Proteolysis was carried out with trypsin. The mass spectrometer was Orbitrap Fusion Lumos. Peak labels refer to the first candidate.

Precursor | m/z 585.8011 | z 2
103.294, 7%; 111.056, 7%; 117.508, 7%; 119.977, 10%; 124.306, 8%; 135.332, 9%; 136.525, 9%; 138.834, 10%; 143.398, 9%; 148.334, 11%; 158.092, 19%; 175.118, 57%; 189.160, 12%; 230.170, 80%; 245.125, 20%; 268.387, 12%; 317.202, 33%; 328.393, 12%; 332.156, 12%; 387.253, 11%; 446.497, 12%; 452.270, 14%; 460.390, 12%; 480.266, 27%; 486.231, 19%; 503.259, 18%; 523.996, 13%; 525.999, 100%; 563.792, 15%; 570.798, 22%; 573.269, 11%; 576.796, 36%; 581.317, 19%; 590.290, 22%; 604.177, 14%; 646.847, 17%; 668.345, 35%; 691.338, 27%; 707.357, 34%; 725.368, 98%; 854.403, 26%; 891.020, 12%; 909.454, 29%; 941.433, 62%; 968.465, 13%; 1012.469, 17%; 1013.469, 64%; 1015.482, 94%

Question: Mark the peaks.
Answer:
y1 +R 175.118
y5 503.259
y6 +S 590.290
y7 +T 691.338
y8 +Y 854.403
b1 +[+229.1629]-S 317.202
b2 +Y 480.266
b3 +T 581.317
b4 +S 668.345
b5 +G 725.368
b7 +PS 909.454
y1-NH3 158.092
y2-NH3 245.125
y3-NH3 332.156
y5-NH3 486.231
y6-NH3 573.269
b5-H2O 707.357
a2 452.270
precursor-H2O(2+) 576.796
whole tag 230.170

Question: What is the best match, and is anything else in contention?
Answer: [+229.1629]-SYTSGPSSR (confidence 0.99)